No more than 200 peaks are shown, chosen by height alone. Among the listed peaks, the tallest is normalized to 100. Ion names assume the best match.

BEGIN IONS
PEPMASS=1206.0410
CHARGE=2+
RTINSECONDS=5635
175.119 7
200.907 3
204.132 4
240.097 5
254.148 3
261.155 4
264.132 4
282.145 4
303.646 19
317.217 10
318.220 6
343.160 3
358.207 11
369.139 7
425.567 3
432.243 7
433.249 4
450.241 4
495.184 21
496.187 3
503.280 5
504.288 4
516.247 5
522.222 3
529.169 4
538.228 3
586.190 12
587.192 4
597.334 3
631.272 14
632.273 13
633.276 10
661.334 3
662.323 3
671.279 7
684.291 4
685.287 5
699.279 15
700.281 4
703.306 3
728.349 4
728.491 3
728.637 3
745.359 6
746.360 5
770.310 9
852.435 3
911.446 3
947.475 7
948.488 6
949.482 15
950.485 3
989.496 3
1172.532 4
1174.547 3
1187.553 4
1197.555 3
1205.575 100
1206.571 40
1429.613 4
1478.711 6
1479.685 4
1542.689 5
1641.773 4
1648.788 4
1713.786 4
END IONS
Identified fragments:
240.097: b2
261.155: y2
358.207: y3
369.139: b3
529.169: b4
586.190: b5
587.192: b5 iso1
597.334: y6-64
661.334: y6
671.279: a6
699.279: b6
700.281: b6 iso1
770.310: b7
1429.613: y12
1542.689: y13
1641.773: y14
Proposed peptides:
#1 [Gln->pyro-Glu]-QQEC[Carbamidomethyl]GIAVLEQMENHGVM[Oxidation]PNK | 95%
PTMs: cyclisation to pyroglutamate on the N-terminus, carbamidomethylation on C4 and oxidation on M18
Molecular formula: C99H159N29O35S3
Calculated monoisotopic mass: 2410.0716 Da
Error: -1.7 ppm
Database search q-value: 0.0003
Protein's organism: Homo sapiens
Residues whose order the peaks leave open: Q1-Q2, E10-H15, G16-M18, N20-K21

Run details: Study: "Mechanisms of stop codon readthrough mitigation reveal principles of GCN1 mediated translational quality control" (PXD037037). The study's record names Caenorhabditis elegans and Homo sapiens. Digestion enzyme: trypsin. Mass spectrometer Q Exactive HF, fragmentation HCD.